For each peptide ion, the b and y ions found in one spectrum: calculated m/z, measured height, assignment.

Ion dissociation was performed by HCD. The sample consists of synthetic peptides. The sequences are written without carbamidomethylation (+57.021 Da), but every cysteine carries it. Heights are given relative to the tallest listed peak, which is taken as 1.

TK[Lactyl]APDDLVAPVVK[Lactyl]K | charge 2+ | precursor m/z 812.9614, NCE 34
147.113	0.278 = y1
302.171	1.000 = b2
347.229	0.343 = y2
373.208	0.967 = b3
446.297	0.201 = y3
626.861	0.059 = y11^2+
642.419	0.952 = y5
713.456	0.696 = y6
812.524	0.159 = y7
925.608	0.109 = y8
1040.635	0.109 = y9
1155.662	0.113 = y10
1252.715	0.855 = y11
1323.752	0.386 = y12

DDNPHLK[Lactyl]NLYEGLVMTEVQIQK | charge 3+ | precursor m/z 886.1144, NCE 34
147.113	0.522 = y1
231.061	0.090 = b2
275.171	0.295 = y2
388.255	0.355 = y3
503.733	0.091 = b8^2+
516.314	0.336 = y4
560.275	0.278 = b9^2+
579.216	0.130 = b5
615.382	0.264 = y5
692.300	0.293 = b6
706.328	0.103 = b11^2+
734.839	0.242 = b12^2+
744.425	0.295 = y6
845.473	0.836 = y7
892.416	0.385 = b7
976.513	1.000 = y8
1006.459	0.673 = b8
1075.582	0.445 = y9
1119.543	0.827 = b9
1245.687	0.175 = y11
1282.606	0.250 = b10
1411.649	0.144 = b11
1468.670	0.509 = b12
1581.754	0.133 = b13

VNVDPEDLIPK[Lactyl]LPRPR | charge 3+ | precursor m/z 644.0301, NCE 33
175.119	0.200 = y1
214.119	0.437 = b2
272.172	0.034 = y2
313.187	0.052 = b3
428.214	0.022 = b4
468.293	0.210 = y7^2+
525.326	0.047 = y4
581.377	0.160 = y9^2+
638.890	0.102 = y10^2+
703.412	0.103 = y11^2+
751.938	1.000 = y12^2+
809.452	0.140 = y13^2+
858.986	0.107 = y14^2+
916.007	0.056 = y15^2+
935.578	0.214 = y7
995.504	0.025 = b9

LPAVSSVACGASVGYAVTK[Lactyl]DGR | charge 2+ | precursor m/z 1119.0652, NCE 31
175.119	0.214 = y1
211.144	0.270 = b2
232.140	0.656 = y2
282.181	0.708 = b3
347.167	0.387 = y3
381.250	0.620 = b4
468.282	0.260 = b5
547.283	0.112 = y4
555.314	0.111 = b6
648.331	0.723 = y5
648.333	0.723 = y12^2+
654.382	0.258 = b7
725.419	0.153 = b8
747.400	0.418 = y6
756.859	0.008 = y14^2+
818.437	0.391 = y7
928.944	0.109 = y18^2+
942.471	0.103 = b10
945.985	0.004 = b19^2+
981.500	0.125 = y8
1038.521	1.000 = y9
1137.590	0.291 = y10
1199.609	0.011 = b13
1224.622	0.716 = y11
1256.630	0.035 = b14
1295.659	0.215 = y12
1352.680	0.394 = y13
1512.711	0.012 = y14
1589.799	0.020 = b17

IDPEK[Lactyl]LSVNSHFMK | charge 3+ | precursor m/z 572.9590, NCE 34
147.113	1.000 = y1
229.118	0.814 = b2
562.281	0.166 = y4
649.313	0.148 = y5
655.330	0.193 = b5
763.356	0.290 = y6
862.424	0.151 = y7
949.456	0.212 = y8
1062.540	0.322 = y9

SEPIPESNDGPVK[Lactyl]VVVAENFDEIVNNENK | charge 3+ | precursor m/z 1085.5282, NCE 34
147.113	0.085 = y1
217.082	0.381 = b2
261.156	0.314 = y2
314.135	1.000 = b3
390.198	0.105 = y3
427.219	0.542 = b4
504.241	0.352 = y4
524.271	0.041 = b5
618.284	0.880 = y5
653.314	0.059 = b6
711.841	0.145 = b13^2+
717.353	0.754 = y6
761.375	0.039 = b14^2+
768.352	0.120 = y13^2+
854.389	0.038 = b8
959.479	0.219 = y8
960.483	0.157 = b18^2+
969.416	0.046 = b9
1017.505	0.035 = b19^2+
1026.438	0.070 = b10
1074.506	0.367 = y9
1221.575	0.266 = y10
1222.559	0.426 = b12
1335.618	0.244 = y11
1422.675	0.178 = b13
1464.660	0.204 = y12
1521.743	0.143 = b14
1535.697	0.290 = y13
1620.812	0.056 = b15
1634.766	0.201 = y14
1733.834	0.081 = y15
1832.902	0.042 = y16

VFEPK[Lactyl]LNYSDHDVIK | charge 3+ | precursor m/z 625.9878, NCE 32
147.113	1.000 = y1
247.144	0.175 = b2
260.197	0.038 = y2
306.179	0.005 = y5^2+
337.181	0.004 = b5^2+
359.265	0.049 = y3
376.187	0.032 = b3
407.209	0.008 = y7^2+
488.740	0.006 = y8^2+
532.277	0.002 = b8^2+
602.304	0.040 = y10^2+
611.351	0.127 = y5
673.356	0.006 = b5
702.362	0.033 = y11^2+
750.888	0.278 = y12^2+
759.349	0.010 = b12^2+
786.440	0.013 = b6
813.410	0.089 = y7
815.410	0.021 = y13^2+
888.944	0.005 = y14^2+
900.483	0.004 = b7
976.473	0.024 = y8
1090.516	0.085 = y9
1203.600	0.044 = y10
1500.769	0.015 = y12

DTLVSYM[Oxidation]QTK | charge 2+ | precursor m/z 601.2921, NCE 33
147.113	1.000 = y1
217.082	0.890 = b2
248.160	0.548 = y2
330.166	0.492 = b3
376.219	0.135 = y3
523.254	0.166 = y4
686.318	0.100 = y5
773.350	0.410 = y6
872.418	0.167 = y7